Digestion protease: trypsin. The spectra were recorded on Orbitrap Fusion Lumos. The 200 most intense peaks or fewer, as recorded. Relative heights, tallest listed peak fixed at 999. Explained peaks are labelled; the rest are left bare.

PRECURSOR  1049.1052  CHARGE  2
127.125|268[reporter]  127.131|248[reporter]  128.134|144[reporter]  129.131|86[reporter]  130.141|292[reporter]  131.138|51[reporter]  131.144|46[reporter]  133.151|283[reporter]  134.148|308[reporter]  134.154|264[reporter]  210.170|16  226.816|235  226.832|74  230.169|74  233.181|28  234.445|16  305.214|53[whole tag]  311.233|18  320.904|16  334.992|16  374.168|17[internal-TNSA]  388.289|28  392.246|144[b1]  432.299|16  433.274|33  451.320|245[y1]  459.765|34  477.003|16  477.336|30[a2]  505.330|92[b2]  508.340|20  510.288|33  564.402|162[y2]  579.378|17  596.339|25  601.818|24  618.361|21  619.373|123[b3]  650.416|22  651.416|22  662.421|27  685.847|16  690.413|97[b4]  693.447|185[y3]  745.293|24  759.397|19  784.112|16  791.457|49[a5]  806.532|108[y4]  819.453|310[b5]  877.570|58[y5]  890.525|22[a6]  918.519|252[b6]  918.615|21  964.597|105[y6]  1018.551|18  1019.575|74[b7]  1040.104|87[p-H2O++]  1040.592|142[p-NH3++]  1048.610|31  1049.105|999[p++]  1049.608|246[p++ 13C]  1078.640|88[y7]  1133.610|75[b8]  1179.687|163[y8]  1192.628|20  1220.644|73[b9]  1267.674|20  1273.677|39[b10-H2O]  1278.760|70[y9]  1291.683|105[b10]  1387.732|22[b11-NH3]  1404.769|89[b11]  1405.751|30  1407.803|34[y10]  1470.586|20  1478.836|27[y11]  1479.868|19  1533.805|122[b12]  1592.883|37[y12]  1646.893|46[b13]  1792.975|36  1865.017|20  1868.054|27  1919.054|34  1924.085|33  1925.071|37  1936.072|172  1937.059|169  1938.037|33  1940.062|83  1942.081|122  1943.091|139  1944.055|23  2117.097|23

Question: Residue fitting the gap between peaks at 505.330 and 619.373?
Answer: Difference 114.043, in line with asparagine (N) (residue mass 114.043).

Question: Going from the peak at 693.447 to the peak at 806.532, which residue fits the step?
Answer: Here the gap is 113.085, a match for leucine or isoleucine (L/I) with its residue mass of 113.084.

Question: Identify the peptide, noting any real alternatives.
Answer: [TMTpro]-SINAEVTNSAIELK[TMTpro]
ID confidence: 0.99

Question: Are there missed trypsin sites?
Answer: No missed cleavages.

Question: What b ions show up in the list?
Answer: b1, b2, b3, b4, b5, b6, b7, b8, b9, b10, b11, b12 and b13.

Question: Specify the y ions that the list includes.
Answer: y1, y2, y3, y4, y5, y6, y7, y8, y9, y10, y11 and y12.

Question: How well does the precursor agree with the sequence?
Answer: Theory gives m/z 1049.1060; the error is then -0.8 ppm.